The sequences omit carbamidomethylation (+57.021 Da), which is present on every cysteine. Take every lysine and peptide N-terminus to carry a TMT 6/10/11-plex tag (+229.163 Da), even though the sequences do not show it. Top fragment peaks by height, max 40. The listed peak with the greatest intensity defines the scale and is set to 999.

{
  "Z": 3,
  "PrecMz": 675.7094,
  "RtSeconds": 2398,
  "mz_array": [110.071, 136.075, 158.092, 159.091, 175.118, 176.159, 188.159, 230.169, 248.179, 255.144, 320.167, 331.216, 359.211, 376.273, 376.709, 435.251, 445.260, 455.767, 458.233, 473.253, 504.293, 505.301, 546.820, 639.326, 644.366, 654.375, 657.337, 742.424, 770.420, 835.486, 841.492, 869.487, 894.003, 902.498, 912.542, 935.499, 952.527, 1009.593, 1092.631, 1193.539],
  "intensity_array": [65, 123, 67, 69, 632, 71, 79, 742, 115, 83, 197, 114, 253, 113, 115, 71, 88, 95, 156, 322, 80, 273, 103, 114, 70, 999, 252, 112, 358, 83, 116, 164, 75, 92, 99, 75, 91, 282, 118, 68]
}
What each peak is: 158.09 = y1-NH3, 175.12 = y1, 230.17 = cleaved tag, 331.22 = a1, 359.21 = b1, 445.26 = a2, 458.23 = y4, 473.25 = b2, 505.30 = y7^2+, 639.33 = b4-H2O, 654.38 = prec-CH4SO^3+, 657.34 = b4, 742.42 = a5, 770.42 = b5, 835.49 = internal-PPKPAD, 841.49 = a6, 869.49 = b6, 912.54 = y6, 952.53 = b7-CH4SO, 1009.59 = y7, 1092.63 = y8-CH4SO
Best hit: ENPSLVM[Oxidation]PPKPADR
Estimated probability: 0.99
Modified residues: oxidation on M7; Elemental formula: C83[13C]8H151N21[15N]2O26S; Error: -3.3 ppm; Cleavages seen: 9 of 13; Observed mass: 2024.106 Da; Stretches of unproven order: P3-S4, P9-K10, P11-D13

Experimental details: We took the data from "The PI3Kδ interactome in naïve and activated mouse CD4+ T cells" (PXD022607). Sample species: Mus musculus. Conditions of this sample: material: CD4+ T cell blasts; extract: streptavidin affinity purification; mixed: p110δ-AviTag vs control pull-down, unstimulated vs TCR-stimulated. Enzymatic digestion was performed using trypsin. MS/MS on Q Exactive Plus, fragmentation by HCD.